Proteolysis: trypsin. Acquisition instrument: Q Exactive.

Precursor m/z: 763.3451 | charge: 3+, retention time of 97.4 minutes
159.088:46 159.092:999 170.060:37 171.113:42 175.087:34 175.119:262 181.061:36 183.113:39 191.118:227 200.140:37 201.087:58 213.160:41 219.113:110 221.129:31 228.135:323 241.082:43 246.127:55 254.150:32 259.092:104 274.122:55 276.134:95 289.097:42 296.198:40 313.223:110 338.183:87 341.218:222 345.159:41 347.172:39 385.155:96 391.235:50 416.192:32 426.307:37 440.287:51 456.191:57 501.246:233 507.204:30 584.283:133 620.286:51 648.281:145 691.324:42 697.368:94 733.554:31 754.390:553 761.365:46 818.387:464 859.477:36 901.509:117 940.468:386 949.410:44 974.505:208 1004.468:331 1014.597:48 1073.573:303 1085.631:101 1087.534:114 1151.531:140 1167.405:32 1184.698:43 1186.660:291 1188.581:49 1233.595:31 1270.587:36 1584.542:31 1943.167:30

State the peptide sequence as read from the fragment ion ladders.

Precursor (3+) at m/z 763.3451: neutral mass 2287.013 Da.

y series, reading in from the C-terminus, initial value water plus a proton (19.018):
y1 175.119: +156.101 = R
y2 338.183: +163.064 = Y
y3 501.246: +163.063 = Y
y4 648.281: +147.035 = M(+15.99)
y5 761.365: +113.084 = L/I
y6 818.387: +57.022 = G
y7 1004.468: +186.081 = W
y8 1151.531: +147.063 = F
The gap from the last y ion to the whole peptide (MH+) is 1136.49, which corresponds to an unread stretch

b series, N-terminal residue first, counted from a proton (1.007):
b2 219.113: +218.106 = a gap consistent with A + F
b3 347.172: +128.059 = Q
b4 507.204: +160.032 = C(+57.02)
b5 620.286: +113.082 = L/I
b6 691.324: +71.038 = A
b8 949.410: +258.086 = tentatively E + E

Between the cleavages of b 949.410 and y 1151.531, by the precursor mass: 188.09 = a gap consistent with S + T

Sequence with mass gaps: <gap 218.106>QC(+57.02)LA<gap 258.086><gap 188.09>FWGLM(+15.99)YYR. L is written for L/I.

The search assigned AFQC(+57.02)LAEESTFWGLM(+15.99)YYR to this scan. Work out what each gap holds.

Gap 218.106 -> AF (218.106)
Gap 258.086 -> EE (258.085)
Gap 188.09 -> ST (188.080)
The peptide's calculated mass is 2287.008 Da.

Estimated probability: 99%
Fragment ions: [(175.119, "y1"), (338.183, "y2"), (501.246, "y3"), (648.281, "y4"), (761.365, "y5"), (818.387, "y6"), (1004.468, "y7"), (1151.531, "y8"), (219.113, "b2"), (347.172, "b3"), (507.204, "b4"), (620.286, "b5"), (691.324, "b6"), (949.410, "b8"), (584.283, "y4-CH4SO"), (697.368, "y5-CH4SO"), (754.390, "y6-CH4SO"), (940.468, "y7-CH4SO"), (1087.534, "y8-CH4SO"), (1188.581, "y9-CH4SO"), (191.118, "a2"), (171.113, "int. GL"), (201.087, "int. AE"), (241.082, "int. EE-H2O"), (246.127, "int. C(+57.02)L-CO"), (259.092, "int. EE"), (274.122, "int. C(+57.02)L"), (276.134, "int. FQ"), (289.097, "int. QC(+57.02)"), (345.159, "int. C(+57.02)LA"), (159.092, "immonium W")]